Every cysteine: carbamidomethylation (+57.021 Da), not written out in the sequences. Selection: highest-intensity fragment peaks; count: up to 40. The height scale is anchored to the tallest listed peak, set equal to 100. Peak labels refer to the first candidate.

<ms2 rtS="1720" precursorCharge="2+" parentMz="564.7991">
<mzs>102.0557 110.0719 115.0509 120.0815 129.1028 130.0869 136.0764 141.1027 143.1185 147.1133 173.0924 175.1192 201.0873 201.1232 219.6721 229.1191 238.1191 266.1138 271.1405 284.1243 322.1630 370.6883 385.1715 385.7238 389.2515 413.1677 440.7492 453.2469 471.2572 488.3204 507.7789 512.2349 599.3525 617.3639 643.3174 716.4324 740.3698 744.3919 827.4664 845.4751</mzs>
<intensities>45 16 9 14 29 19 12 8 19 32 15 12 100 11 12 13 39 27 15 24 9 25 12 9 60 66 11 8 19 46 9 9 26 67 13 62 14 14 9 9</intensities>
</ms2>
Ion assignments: {"102.0557": "imm(E)", "129.1028": "y1-H2O", "130.0869": "y1-NH3", "147.1133": "y1", "173.0924": "int(TA)", "201.0873": "int(AE)", "201.1232": "int(EV-CO)", "229.1191": "int(EV)", "266.1138": "b3-H2O", "284.1243": "b3", "385.1715": "a4", "389.2515": "y2", "413.1677": "b4", "453.2469": "int(EVK[+114.0429]-H2O)", "471.2572": "int(EVK[+114.0429])", "488.3204": "y3", "512.2349": "b5", "599.3525": "y4-H2O", "617.3639": "y4", "716.4324": "y5", "827.4664": "y6-H2O", "845.4751": "y6"}
First choice: [-17.0265]-QTAEVEVK[+114.0429]K
ID confidence: 0.99
Mods: cyclisation to pyroglutamate on the N-terminus and a diglycine remnant of ubiquitin on K8; Formula: C48H81N13O18; Calculated mass: 1127.5823 Da; Error: +1.2 ppm; Explained intensity: 73%; Backbone bonds with an ion: 6 of 8; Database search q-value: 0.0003; Species: Homo sapiens; Neutral mass: 1127.584 Da; Order not fixed by the main ion series: Q1-A3

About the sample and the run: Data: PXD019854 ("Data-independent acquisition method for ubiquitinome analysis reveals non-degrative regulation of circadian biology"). The sample under study is from Homo sapiens. The sample: strain: U2OS; material: cells; treatment: MG132 (proteasome inhibitor); dose: 10 µM; time: 4 h; medium: DMEM with 10% fetal bovine serum; extract: diGly (K-ε-GG) antibody enrichment; fraction: pool P2. Digest: trypsin. For these measurements the instrument was Q Exactive and fragmentation was done by HCD.